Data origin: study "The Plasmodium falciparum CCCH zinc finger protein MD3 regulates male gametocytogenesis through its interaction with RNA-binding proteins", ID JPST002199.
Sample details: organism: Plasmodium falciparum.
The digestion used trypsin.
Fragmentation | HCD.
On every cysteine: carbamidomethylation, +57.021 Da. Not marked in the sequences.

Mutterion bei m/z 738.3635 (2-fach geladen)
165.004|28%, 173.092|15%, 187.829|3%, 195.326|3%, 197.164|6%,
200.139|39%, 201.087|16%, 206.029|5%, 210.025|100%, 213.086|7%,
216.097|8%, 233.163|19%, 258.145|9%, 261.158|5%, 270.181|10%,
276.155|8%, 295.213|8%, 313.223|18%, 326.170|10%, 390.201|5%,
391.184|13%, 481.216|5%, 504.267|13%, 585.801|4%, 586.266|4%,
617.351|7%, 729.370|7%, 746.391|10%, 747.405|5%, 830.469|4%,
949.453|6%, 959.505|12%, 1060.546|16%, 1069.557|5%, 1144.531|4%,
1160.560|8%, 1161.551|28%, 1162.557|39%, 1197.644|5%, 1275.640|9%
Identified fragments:
276.155: y2 +EK
391.184: y3 +D
504.267: y4 +L
617.351: y5 +I
746.391: y6 +E
959.505: y8 +NV
1060.546: y9 +T
1275.640: y11 +SQ
201.087: b2 +AE
258.145: y2-H2O
585.801: y10-H2O(2+)
173.092: a2
Rank 1: AESQTNVEILDEK (0.99)
Mods: none
Elemental formula: C61H102N16O26
Calculated mass: 1474.7151 Da
Mass error: -1.8 ppm
Intensity explained: 25%
Bonds covered: 8 of 12
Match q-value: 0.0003
Measured neutral mass: 1474.712 Da
Order not shown by the fragments: A1-E2, S3-Q4, N6-V7, E12-K13